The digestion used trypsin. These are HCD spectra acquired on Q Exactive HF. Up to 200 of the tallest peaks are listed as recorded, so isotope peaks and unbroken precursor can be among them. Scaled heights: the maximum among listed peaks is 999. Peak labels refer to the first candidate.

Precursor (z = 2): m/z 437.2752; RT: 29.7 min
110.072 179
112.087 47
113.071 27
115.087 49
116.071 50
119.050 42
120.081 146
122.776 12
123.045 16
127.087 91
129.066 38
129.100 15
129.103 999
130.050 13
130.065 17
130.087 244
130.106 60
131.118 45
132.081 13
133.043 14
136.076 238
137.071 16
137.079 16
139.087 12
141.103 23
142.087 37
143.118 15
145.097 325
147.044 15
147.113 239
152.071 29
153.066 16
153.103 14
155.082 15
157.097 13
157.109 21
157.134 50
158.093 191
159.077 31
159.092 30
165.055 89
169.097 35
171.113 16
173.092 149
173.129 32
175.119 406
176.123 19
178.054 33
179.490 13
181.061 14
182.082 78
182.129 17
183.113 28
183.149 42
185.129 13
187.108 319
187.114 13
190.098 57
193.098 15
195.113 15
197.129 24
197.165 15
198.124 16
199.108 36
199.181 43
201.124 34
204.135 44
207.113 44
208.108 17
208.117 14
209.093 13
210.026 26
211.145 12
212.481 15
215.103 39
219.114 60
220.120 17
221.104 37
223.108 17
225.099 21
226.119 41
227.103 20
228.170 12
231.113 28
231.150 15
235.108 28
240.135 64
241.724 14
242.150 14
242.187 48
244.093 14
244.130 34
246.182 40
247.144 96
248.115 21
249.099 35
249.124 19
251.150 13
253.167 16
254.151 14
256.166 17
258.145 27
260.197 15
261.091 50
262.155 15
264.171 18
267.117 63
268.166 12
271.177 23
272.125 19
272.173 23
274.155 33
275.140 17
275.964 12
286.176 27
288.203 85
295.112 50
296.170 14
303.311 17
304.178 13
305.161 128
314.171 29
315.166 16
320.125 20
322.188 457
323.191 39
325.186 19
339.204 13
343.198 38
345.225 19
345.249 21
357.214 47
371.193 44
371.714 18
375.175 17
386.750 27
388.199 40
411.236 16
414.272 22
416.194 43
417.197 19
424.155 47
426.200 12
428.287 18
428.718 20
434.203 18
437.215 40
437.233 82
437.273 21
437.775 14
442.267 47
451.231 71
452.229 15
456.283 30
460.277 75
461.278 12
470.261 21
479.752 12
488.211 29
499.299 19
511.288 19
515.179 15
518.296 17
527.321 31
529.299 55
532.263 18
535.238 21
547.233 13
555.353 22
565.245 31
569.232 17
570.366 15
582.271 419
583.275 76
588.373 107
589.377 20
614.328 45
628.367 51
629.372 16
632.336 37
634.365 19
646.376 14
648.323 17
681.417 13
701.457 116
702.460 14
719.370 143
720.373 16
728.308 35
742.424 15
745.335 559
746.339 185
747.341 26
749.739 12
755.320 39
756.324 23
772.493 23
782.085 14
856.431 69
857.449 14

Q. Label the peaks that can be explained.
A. 147.113 is y1, 246.182 is y2, 345.249 is y3, 460.277 is y4, 588.373 is y5, 701.457 is y6, 772.493 is y7, 386.750 is y7++, 173.092 is b2, 286.176 is b3, 414.272 is b4, 529.299 is b5, 628.367 is b6, 129.103 is y1-H2O, 130.087 is y1-NH3, 228.170 is y2-H2O, 442.267 is y4-H2O, 570.366 is y5-H2O, 155.082 is b2-H2O, 268.166 is b3-H2O, 511.288 is b5-H2O, 145.097 is a2, 437.273 is precursor++, 437.775 is precursor++ M+1, 461.278 is y4 M+1, 589.377 is y5 M+1, 629.372 is b6 M+1, 702.460 is y6 M+1

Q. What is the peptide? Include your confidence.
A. TALKDVVK
Chance of being right: 0.99

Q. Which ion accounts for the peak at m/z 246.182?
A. What appears at m/z 246.182 is y2, namely the last 2 residues (VK), charge 1+.

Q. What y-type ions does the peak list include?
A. y1, y2, y3, y4, y5, y6 and y7.

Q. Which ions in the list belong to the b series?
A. b2, b3, b4, b5 and b6.

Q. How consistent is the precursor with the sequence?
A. Error in ppm: +3.1 (calculated m/z 437.2738).